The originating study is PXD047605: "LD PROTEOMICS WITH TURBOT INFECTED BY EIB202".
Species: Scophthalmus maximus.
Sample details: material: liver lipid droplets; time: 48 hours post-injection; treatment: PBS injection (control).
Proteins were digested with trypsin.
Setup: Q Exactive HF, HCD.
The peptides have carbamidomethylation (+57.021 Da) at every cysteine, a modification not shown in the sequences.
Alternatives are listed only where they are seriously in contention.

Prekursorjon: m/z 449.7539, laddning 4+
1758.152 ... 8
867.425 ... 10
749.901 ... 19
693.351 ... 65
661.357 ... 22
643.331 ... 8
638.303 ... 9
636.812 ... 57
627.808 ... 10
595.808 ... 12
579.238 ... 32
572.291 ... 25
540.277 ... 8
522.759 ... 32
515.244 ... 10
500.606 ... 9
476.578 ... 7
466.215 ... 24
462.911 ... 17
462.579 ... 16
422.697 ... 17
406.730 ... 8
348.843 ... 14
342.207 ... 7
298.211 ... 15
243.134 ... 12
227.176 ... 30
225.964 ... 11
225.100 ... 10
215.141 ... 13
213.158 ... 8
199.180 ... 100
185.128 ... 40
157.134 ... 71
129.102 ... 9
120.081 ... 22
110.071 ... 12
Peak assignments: 579.238 (y4), 422.697 (y6++ +HK), 466.215 (y7++ +S), 522.759 (y8++ +L), 348.843 (y8+++), 572.291 (y9++ +V), 636.812 (y10++ +E), 693.351 (y11++ +L), 462.579 (y11+++), 749.901 (y12++ +L), 227.176 (b2 +LI), 298.211 (b3 +A), 515.244 (y4-CH4SO), 643.331 (y5-CH4SO), 867.425 (y7-CH4SO), 627.808 (y10-H2O++), 661.357 (y11-CH4SO++), 199.180 (a2), 157.134 (int. IA-CO), 185.128 (int. IA), 213.158 (int. VL), 215.141 (int. LE-CO), 225.100 (int. SH), 243.134 (int. LE), 110.071 (imm H), 462.911 (y11+++ iso1)
Best match: LIALLEVLSHKPM(+15.99)CR
Confidence in the match: 99%
Modifications: oxidation on M13 | Elemental formula: C79H138N22O21S2 | Share of listed intensity explained: 86%